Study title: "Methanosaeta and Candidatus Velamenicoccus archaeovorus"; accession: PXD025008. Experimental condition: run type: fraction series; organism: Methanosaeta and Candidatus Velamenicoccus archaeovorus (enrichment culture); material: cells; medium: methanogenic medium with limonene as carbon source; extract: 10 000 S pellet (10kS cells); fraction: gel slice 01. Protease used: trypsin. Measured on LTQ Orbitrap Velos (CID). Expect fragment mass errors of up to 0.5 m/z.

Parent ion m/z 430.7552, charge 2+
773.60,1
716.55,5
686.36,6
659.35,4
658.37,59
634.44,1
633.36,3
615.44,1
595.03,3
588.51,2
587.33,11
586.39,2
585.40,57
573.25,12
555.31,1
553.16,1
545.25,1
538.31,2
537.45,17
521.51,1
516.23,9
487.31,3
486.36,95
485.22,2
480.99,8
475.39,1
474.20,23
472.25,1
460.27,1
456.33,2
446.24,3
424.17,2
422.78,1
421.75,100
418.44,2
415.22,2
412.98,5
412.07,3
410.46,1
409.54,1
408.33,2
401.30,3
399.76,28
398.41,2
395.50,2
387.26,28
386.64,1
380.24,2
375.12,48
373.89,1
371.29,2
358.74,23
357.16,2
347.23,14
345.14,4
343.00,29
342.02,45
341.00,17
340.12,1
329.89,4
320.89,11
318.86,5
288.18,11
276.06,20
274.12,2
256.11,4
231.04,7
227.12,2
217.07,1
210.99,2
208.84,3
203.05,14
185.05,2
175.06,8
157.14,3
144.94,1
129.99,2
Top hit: SGMVVVIR (almost certain)
Calculated monoisotopic mass: 859.4950 Da
Error: +1.0 ppm
Intensity explained: 62%
Bond coverage: 6 of 7
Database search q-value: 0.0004
Measured neutral mass: 859.496 Da
Order taken from the database: S1-G2
Identified fragments:
m/z 157.14: y1-H2O+
m/z 175.06: y1+
m/z 276.06: b3+
m/z 288.18: y2+
m/z 358.74: y6++
m/z 375.12: b4+
m/z 387.26: y3+
m/z 421.75: parent-H2O++
m/z 446.24: a5+
m/z 474.20: b5+
m/z 475.39: b5+ isotope
m/z 486.36: y4+
m/z 487.31: y4+ isotope
m/z 573.25: b6+
m/z 585.40: y5+
m/z 586.39: y5+ isotope
m/z 658.37: a7+
m/z 686.36: b7+
m/z 716.55: y6+